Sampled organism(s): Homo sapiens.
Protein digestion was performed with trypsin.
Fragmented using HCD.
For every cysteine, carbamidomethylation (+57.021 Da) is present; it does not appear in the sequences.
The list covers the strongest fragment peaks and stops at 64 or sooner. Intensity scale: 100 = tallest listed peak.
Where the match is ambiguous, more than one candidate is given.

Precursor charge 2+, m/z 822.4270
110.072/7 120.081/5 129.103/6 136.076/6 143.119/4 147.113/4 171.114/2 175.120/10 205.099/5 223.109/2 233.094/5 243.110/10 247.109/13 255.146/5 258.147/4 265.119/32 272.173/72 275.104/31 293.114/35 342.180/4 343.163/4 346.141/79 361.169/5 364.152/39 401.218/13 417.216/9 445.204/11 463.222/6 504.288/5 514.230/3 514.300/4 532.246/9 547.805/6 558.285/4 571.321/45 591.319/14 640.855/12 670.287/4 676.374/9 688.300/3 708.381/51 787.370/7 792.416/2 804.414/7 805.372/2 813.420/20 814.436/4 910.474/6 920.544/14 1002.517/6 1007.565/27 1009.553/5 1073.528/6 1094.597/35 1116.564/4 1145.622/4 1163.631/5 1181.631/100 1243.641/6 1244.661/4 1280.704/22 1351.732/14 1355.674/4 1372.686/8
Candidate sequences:
  (+42.01)-SYAVSSSVLHGIEPR: 99%
Mods: acetylation on the N-terminus; Chemical formula: C72H114N20O24; Calculated monoisotopic mass: 1642.8315 Da; Bonds covered: 12 of 14; Protein match: Serine/threonine-protein phosphatase 6 regulatory subunit 2 (PPP6R2, O75170); Observed mass: 1642.839 Da; Order not shown by the fragments: S1-Y2, V8-L9
Fragment annotation:
m/z 1181.631: y(11)
m/z 346.141: b(3)-H2O
m/z 272.173: y(2)
m/z 708.381: y(6)
m/z 571.321: y(5)
m/z 364.152: b(3)
m/z 1094.597: y(10)
m/z 293.114: b(2)
m/z 265.119: a(2)
m/z 275.104: b(2)-H2O
m/z 1007.565: y(9)
m/z 1280.704: y(12)
m/z 813.420: parent-H2O++
m/z 920.544: y(8)
m/z 1351.732: y(13)
m/z 591.319: y(11)++
m/z 401.218: y(3)
m/z 640.855: y(12)++
m/z 445.204: b(4)-H2O
m/z 175.120: y(1)
m/z 676.374: y(13)++
m/z 532.246: b(5)-H2O
m/z 1372.686: b(13)
m/z 110.072: Imm-H
m/z 463.222: b(4)
m/z 136.076: Imm-Y
m/z 1243.641: b(12)
m/z 547.805: y(10)++
m/z 1073.528: b(10)
m/z 1163.631: y(11)-H2O
m/z 255.146: y(2)-NH3
m/z 504.288: y(9)++
m/z 258.147: int(AVS)
m/z 143.119: int(AV-CO)
m/z 514.300: y(4)
m/z 171.114: int(AV)
m/z 805.372: b(8)-H2O